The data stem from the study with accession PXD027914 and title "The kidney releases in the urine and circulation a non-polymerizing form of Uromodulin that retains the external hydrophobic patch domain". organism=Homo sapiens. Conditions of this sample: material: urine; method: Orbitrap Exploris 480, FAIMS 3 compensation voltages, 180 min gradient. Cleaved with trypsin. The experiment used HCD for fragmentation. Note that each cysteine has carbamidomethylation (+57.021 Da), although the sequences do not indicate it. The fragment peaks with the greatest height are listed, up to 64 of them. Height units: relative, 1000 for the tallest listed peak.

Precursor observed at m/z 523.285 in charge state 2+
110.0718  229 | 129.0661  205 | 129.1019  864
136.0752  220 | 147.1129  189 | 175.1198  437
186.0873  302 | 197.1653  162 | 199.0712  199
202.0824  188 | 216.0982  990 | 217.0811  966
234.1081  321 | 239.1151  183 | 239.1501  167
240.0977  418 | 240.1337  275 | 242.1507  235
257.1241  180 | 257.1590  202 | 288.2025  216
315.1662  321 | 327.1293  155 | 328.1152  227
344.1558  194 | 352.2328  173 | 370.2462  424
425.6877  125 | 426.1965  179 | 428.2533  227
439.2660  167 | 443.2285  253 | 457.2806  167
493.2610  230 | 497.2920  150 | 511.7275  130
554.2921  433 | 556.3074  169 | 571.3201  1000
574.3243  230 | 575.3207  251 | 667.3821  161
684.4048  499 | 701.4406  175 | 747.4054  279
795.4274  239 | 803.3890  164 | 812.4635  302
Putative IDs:
  KQISNLQQS	0.99
Molecular formula: C43H76N14O16; Monoisotopic mass: 1044.5564 Da; Matched intensity: 57%; Bonds covered: 6 of 8; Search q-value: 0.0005; Protein match: Keratin, type II cytoskeletal 1 (KRT1, P04264); Stretches of unproven order: K1-Q2, Q8-S9
Fragment annotation:
  234.1081 y_2
  257.1590 b_2
  370.2462 b_3
  457.2806 b_4
  571.3201 b_5
  684.4048 b_6
  812.4635 b_7
  216.0982 y_2-H2O
  217.0811 y_2-NH3
  344.1558 y_3-H2O
  239.1501 b_2-H2O
  240.1337 b_2-NH3
  352.2328 b_3-H2O
  439.2660 b_4-H2O
  554.2921 b_5-NH3
  667.3821 b_6-NH3
  795.4274 b_7-NH3
  202.0824 int(SN)
  242.1507 int(QI)
  257.1241 int(QQ)
  315.1662 int(ISN)
  428.2533 int(ISNL)
  443.2285 int(QISN)